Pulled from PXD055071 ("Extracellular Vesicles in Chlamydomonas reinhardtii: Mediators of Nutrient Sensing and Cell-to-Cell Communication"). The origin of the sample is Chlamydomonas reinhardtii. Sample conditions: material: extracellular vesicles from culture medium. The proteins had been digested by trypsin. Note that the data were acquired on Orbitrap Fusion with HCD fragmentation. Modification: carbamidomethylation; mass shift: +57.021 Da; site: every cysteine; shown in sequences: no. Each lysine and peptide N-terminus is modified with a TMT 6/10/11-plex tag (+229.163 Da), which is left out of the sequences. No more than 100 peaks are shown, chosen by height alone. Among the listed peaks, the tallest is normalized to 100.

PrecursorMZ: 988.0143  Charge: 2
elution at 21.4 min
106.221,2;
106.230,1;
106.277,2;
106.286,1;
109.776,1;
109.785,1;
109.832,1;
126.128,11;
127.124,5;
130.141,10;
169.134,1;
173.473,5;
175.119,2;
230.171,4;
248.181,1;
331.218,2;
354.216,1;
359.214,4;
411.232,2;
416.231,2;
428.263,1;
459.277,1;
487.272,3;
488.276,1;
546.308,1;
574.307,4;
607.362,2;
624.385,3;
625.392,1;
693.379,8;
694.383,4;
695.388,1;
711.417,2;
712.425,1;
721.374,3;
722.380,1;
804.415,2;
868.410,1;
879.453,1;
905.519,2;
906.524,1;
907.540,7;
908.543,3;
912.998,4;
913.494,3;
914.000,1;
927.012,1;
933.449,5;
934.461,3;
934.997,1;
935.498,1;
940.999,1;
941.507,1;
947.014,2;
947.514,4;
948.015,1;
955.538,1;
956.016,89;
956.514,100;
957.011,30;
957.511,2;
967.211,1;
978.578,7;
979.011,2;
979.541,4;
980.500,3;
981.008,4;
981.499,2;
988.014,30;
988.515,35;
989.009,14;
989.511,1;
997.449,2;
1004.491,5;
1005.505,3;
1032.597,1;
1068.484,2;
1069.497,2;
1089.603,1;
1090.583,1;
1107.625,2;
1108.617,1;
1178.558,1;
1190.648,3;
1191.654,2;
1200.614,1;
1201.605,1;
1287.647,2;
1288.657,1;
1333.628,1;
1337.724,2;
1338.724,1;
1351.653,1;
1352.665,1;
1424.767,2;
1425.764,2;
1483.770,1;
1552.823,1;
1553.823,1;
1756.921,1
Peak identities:
ion	m/z
y1 +R	175.119
y4 +GPV	428.263
y6 +PV	624.385
y7 +S	711.417
y9 +PV	907.540
y10 +A	978.578
y11 +E	1107.625
b1 +E	359.214
b2 +G	416.231
b3 +A	487.272
b4 +S	574.307
b5 +F	721.374
b6 +M[Oxidation]	868.410
b7 +E	997.449
b8 +A	1068.484
b11 +PVS	1351.653
y3-NH3	354.216
y4-NH3	411.232
y6-NH3	607.362
y11-H2O	1089.603
y11-NH3	1090.583
y13-CH4SO	1337.724
y16-CH4SO	1552.823
b6-CH4SO	804.415
b7-CH4SO	933.449
b8-CH4SO	1004.491
b10-CH4SO	1200.614
b11-CH4SO	1287.647
b11-H2O	1333.628
b13-CH4SO	1483.770
a1	331.218
a3	459.277
a4	546.308
a5	693.379
precursor-CH4SO(2+)	956.016
precursor-H2O(2+)	979.011
precursor(2+)	988.014
tag ion	230.171
reporter ion	126.128
reporter ion	127.124
reporter ion	130.141
b3 isotope	488.276
y6 isotope	625.392
a5 isotope	694.383
a5 2nd isotope	695.388
y7 isotope	712.425
b5 isotope	722.380
y9 isotope	908.543
precursor-CH4SO(2+) isotope	956.514
precursor-CH4SO(2+) 2nd isotope	957.011
precursor-CH4SO(2+) 3rd isotope	957.511
precursor(2+) isotope	988.515
precursor(2+) 2nd isotope	989.009
precursor(2+) 3rd isotope	989.511
b11-CH4SO isotope	1288.657
y13-CH4SO isotope	1338.724
b11 isotope	1352.665
y16-CH4SO isotope	1553.823
ID: EGASFM[Oxidation]EAPVSPVGPVR
Probability: 99%
Formula: C84[13C]4H140N21[15N]O27S
Explained intensity: 85%
Bonds covered: 12 of 16
Observed mass: 1974.014 Da